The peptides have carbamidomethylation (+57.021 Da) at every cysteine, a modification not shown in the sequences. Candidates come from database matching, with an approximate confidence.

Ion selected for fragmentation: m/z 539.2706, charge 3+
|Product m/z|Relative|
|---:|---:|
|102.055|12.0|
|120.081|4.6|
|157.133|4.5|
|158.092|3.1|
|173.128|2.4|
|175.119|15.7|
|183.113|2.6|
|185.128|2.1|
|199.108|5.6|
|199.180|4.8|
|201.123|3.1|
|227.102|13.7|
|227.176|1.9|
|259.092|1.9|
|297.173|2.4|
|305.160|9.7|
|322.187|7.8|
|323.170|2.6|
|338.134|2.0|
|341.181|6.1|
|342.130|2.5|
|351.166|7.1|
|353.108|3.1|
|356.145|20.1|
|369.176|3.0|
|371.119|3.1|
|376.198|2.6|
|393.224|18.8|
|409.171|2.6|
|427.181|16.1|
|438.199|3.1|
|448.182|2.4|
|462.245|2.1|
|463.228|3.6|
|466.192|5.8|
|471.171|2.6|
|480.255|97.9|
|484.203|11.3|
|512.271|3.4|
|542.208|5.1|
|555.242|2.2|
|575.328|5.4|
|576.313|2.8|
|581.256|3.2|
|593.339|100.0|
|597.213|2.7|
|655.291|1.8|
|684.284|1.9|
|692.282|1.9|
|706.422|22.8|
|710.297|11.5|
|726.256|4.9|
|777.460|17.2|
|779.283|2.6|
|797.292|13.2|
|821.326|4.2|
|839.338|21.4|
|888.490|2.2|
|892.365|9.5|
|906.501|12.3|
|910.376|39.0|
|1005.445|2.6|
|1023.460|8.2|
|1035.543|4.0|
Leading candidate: LN[-17.0265]GTDPEEAILSAFR (0.70)
Annotation: imm E at 102.055, imm F at 120.081, internal AI-CO at 157.133, y1-NH3 at 158.092, internal LS-CO at 173.128, y1 at 175.119, a2 at 183.113, internal AI at 185.128, internal PE-CO at 199.108, internal IL-CO at 199.180, internal LS at 201.123, internal PE at 227.102, internal IL at 227.176, internal EE at 259.092, y5++ at 297.173, y2-NH3 at 305.160, y2 at 322.187, internal PEE-H2O at 338.134, a4 at 341.181, internal DPE at 342.130, b4-H2O at 351.166, internal PEE at 356.145, b4 at 369.176, internal N[-17.0265]GTD at 371.119, y3-NH3 at 376.198, y3 at 393.224, internal PEEA at 427.181, y4-H2O at 462.245, y4-NH3 at 463.228, b5-H2O at 466.192, internal DPEE at 471.171, y4 at 480.255, b5 at 484.203, y5-H2O at 575.328, y5-NH3 at 576.313, b6 at 581.256, y5 at 593.339, b7-H2O at 692.282, y6 at 706.422, b7 at 710.297, y7 at 777.460, b8-H2O at 821.326, b8 at 839.338, y8-H2O at 888.490, b9-H2O at 892.365, y8 at 906.501, b9 at 910.376, b10-H2O at 1005.445, b10 at 1023.460, y9 at 1035.543

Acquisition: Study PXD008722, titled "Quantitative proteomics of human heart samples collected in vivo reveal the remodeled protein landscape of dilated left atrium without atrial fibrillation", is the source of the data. The analysed material came from Homo sapiens. Conditions of this sample: material: right atrium biopsy; clinical group: mitral valve regurgitation; fraction: 1. The digestion used trypsin. Instrument: Q Exactive (fragmentation by HCD).